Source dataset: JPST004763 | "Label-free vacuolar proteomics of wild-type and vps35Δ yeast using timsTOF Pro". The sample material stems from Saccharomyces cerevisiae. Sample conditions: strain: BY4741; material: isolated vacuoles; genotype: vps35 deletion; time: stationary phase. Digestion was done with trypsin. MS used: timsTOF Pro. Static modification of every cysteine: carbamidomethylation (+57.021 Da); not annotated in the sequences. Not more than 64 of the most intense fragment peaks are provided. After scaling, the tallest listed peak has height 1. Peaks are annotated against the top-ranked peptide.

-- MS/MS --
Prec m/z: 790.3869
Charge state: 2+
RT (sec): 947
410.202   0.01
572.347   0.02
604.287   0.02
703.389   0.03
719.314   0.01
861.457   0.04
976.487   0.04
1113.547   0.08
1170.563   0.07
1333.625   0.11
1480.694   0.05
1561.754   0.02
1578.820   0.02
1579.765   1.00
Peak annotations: precursor (1579.765), y12 (1333.625), y10 (1113.547), y11 (1170.563), y13 (1480.694), y8 (861.457), y9 (976.487), y6 (703.389), y5 (572.347), b5 (604.287), b6 (719.314), b3 (410.202)
Interpretation: VFYGHDASMGLNLR
Assignment confidence: 99%
Other candidates: n/a
Mods: none | Calculated monoisotopic mass: 1578.7613 Da | Species: Saccharomyces cerevisiae | Order taken from the database: A7-S8, G10-R14